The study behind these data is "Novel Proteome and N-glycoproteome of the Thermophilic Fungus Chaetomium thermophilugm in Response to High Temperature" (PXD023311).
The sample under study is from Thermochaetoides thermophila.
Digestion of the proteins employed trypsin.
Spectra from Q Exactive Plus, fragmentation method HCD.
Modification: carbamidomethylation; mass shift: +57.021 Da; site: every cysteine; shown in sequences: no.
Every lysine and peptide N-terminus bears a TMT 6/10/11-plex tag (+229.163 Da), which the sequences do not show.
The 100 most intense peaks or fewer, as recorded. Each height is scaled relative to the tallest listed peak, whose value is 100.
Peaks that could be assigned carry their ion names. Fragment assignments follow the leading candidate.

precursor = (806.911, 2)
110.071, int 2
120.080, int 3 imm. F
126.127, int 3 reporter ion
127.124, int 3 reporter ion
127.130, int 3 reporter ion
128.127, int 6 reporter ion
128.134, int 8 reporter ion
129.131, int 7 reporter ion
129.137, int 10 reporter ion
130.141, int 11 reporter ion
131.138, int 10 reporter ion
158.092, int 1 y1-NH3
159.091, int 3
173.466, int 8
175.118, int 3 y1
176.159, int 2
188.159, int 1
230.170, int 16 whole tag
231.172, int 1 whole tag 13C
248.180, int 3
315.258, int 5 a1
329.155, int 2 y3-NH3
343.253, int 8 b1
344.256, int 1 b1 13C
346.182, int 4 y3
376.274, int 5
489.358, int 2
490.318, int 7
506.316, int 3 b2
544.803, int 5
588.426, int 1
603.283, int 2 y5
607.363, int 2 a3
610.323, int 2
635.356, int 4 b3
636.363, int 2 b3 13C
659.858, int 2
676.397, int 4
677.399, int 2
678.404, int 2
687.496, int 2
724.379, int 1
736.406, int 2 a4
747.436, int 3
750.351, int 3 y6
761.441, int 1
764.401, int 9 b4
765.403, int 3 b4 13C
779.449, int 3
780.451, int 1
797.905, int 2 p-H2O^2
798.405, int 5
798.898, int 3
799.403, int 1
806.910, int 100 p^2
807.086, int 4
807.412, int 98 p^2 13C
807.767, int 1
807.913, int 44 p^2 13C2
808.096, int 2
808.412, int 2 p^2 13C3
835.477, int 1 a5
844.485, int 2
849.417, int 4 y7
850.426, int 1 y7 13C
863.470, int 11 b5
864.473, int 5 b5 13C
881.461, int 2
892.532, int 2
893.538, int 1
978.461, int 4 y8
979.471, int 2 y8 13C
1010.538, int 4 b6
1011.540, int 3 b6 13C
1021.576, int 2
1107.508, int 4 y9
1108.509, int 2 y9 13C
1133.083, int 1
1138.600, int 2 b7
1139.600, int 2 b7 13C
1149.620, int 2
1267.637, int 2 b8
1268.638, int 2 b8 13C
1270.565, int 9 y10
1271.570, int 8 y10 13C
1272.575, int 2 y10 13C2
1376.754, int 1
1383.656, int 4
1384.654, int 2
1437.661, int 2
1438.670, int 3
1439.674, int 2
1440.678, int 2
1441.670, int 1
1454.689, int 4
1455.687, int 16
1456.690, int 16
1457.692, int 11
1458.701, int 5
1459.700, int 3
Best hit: LYEEVFQENGR, 99%
PTMs: only the fixed ones | Molecular formula: C69[13C]4H110N17[15N]O23 | Monoisotopic mass: 1611.8096 Da | Intensity explained: 74% | Bonds covered: 9 of 10 | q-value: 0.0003 | Source protein: Methyltransferase-like protein (CTHT_0058360, G0SCT5) | Location: 18-28 | Organism: Chaetomium thermophilum | Measured neutral mass: 1611.807 Da